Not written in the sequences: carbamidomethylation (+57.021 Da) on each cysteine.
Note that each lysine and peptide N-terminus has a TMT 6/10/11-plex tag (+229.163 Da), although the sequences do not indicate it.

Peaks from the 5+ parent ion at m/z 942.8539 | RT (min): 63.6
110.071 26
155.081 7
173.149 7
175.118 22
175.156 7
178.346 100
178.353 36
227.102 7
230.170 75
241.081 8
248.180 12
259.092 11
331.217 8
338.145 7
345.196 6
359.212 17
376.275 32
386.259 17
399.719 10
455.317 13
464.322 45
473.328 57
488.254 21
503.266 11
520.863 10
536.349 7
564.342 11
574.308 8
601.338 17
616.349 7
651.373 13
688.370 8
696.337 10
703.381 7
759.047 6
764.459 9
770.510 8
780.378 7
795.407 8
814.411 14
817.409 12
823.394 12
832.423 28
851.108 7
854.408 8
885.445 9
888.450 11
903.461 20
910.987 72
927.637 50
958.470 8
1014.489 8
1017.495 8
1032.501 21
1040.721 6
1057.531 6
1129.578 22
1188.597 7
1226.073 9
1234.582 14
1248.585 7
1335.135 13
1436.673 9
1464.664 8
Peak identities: 110.071: imm. H, 230.170: tag ion, 331.217: a1, 338.145: internal AHE, 359.212: b1, 376.275: y1, 455.317: y2-H2O, 464.322: y4 2+, 473.328: y2, 488.254: b2, 520.863: y5 2+, 601.338: b3, 688.370: b4, 817.409: b5, 888.450: b6, 927.637: y4, 1017.495: b7, 1040.721: y5
Top hit: EEISEAEPGGGSLGDGRPPEESAHEM(+15.99)MEEEEEIPKPK
Est. probability: 45%
Also possible: EEISEAEPGGGSLGDGRPPEESAHEMM(+15.99)EEEEEIPKPK (45%)
These differ only in where the modification sits.
Protein match: Eukaryotic peptide chain release factor GTP-binding subunit ERF3A (GSPT1, P15170)
Residues: 25-61
Precursor neutral mass: 4709.233 Da

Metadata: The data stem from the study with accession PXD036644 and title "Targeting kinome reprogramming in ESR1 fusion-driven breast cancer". Organisms in this study: Homo sapiens and Mus musculus. The sample: material: patient-derived xenograft tumor; clinical group: ER-positive breast cancer; fraction: 04. The peptides result from digestion with trypsin. The measurements used LTQ Orbitrap as the mass spectrometer and HCD for fragmentation.